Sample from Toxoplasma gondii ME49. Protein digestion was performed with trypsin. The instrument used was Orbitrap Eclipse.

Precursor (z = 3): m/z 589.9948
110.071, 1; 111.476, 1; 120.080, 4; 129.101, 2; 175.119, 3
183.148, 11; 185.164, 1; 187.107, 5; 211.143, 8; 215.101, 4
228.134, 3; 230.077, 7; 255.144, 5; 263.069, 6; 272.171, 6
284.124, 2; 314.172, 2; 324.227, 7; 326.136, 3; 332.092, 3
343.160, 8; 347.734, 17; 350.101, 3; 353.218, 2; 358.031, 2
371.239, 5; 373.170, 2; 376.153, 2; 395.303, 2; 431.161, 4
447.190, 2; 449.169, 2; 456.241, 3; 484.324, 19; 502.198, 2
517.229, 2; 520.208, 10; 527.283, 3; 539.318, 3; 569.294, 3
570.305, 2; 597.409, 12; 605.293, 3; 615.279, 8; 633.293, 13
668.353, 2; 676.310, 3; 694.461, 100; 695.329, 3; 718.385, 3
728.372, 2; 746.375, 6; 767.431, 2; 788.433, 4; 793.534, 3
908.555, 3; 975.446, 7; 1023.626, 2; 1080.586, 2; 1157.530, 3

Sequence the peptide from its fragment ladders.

The precursor has m/z 589.9948 and charge 3+, which gives a neutral mass of 1766.963 Da.

In the y series, reading runs from the C-terminus and begins at water plus a proton (19.018):
y1 175.119: +156.101 = R
y2 272.171: +97.052 = P
y3 371.239: +99.068 = V
y4 484.324: +113.085 = L/I
y5 597.409: +113.085 = L/I
y6 694.461: +97.052 = P
y7 793.534: +99.073 = V
y8 908.555: +115.021 = D
How far from the last y ion to MH+? 859.41 = a gap, not read here

b series, reading in from the N-terminus, initial value a proton (1.007):
b2 263.069: +262.062 = perhaps D + M(+15.99), or M + M (order unknown)
b3 350.101: +87.032 = S
b4 449.169: +99.068 = V
b5 520.208: +71.039 = A
b6 633.293: +113.085 = L/I
b7 746.375: +113.082 = L/I
b9 975.446: +229.071 = perhaps D + N (order unknown)

The complement of y 908.555 lies 114.05 from b 746.375: N

These singly charged ions give only part of the sequence: (262.062 Da)SVALLNDVPLLVPR. Each L may be isoleucine.

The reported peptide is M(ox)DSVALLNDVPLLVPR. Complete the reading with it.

The gap of 262.062 is M(ox)D, calculated 262.062.
Peptide mass: 1766.960 Da (calculated).

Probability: 99%
Peak labels: y1 at 175.119, y2 at 272.171, y3 at 371.239, y4 at 484.324, y5 at 597.409, y6 at 694.461, y6(2+) at 347.734, y7 at 793.534, y8 at 908.555, b2 at 263.069, b3 at 350.101, b4 at 449.169, b5 at 520.208, b6 at 633.293, b7 at 746.375, b9 at 975.446, y2-NH3 at 255.144, b3-H2O at 332.092, b4-H2O at 431.161, b5-H2O at 502.198, b6-CH4SO at 569.294, b6-H2O at 615.279, b7-H2O at 728.372, a6 at 605.293, internal-PL-CO at 183.148, internal-SV at 187.107, internal-PL at 211.143, internal-DV at 215.101, internal-LN at 228.134, internal-ND at 230.077, internal-PLL at 324.227, internal-LND at 343.160, internal-DSVA at 373.170, internal-LLND at 456.241